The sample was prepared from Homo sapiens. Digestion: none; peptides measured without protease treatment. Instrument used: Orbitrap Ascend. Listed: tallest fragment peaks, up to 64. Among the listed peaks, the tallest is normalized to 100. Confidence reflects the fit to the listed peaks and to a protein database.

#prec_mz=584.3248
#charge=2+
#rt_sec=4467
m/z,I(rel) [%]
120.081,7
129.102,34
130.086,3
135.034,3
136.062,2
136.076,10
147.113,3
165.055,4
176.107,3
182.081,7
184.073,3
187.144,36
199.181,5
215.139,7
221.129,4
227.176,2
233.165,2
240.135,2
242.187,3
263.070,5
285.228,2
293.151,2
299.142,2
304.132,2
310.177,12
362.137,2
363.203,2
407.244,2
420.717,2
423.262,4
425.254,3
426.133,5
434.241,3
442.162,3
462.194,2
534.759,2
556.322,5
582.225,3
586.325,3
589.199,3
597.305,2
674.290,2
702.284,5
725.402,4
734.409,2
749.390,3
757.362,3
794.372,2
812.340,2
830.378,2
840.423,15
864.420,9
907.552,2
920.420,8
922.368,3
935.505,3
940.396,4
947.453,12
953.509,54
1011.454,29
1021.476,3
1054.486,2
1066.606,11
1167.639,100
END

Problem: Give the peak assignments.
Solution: 147.113 = y(1) +K, 434.241 = y(3) +WT, 597.305 = y(4) +Y, 725.402 = y(5) +K, 363.203 = y(5)^2, 840.423 = y(6) +D, 420.717 = y(6)^2, 953.509 = y(7) +L, 215.139 = b(2) +TL, 734.409 = b(6), 129.102 = y(1)-18, 130.086 = y(1)-17, 935.505 = y(7)-18, 187.144 = a(2), 1167.639 = precursor, 136.076 = Imm-Y

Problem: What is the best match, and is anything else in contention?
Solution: TLLDKYWTK 0.99
Another precursor seems to contribute: GVM(+15.99)DYYLKY (2+), giving 182.081 = y(1), 304.132 = b(3), 310.177 = y(2), 423.262 = y(3), 582.225 = b(5), 586.325 = y(4), 749.390 = y(5), 864.420 = y(6), 1011.454 = y(7)